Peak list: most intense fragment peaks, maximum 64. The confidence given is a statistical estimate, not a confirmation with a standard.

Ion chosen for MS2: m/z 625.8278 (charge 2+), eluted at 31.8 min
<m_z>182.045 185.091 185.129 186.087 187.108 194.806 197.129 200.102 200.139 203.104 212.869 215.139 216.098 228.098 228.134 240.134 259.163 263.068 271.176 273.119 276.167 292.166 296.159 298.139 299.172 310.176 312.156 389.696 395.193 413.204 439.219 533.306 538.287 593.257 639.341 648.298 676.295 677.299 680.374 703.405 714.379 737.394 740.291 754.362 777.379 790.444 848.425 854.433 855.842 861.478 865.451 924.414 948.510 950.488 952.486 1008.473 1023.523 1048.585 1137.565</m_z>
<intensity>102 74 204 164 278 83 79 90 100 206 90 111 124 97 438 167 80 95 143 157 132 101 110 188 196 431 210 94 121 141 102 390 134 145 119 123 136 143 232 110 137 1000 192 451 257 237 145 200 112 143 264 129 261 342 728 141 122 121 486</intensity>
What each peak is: 276.17 = y2 +TR; 533.31 = y5 +GTV; 680.37 = y6 +F; 737.39 = y7 +G; 865.45 = y8 +Q; 952.49 = y9 +S; 1023.52 = y10 +A; 1137.57 = y12 +GG; 228.13 = b3 +IGG; 299.17 = b4 +A; 848.43 = y8-NH3; 200.14 = a3; 271.18 = a4; 186.09 = internal GGA; 216.10 = internal GAS; 273.12 = internal SQG
Assignment: IGGASQGFGTVTR (0.99)
Modified residues: none
Chemical formula: C53H87N17O18
Calculated mass: 1249.6415 Da
Precursor error: -0.4 ppm
Bonds covered: 8 of 12
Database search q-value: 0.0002
Protein match: Macrolide export ATP-binding/permease protein MacB (macB, Q8KFE9)
Position in protein: 317-329
Taxon: Chlorobaculum tepidum
Neutral mass: 1249.641 Da
Order taken from the database: G9-V11, T12-R13

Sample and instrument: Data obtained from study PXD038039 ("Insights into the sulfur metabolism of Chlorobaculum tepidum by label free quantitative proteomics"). Source organism: Chlorobaculum tepidum TLS. Sample details: material: extracellular sulfur globules; time: 40 hours post incubation. Proteolysis: trypsin. How were the ions fragmented? By HCD.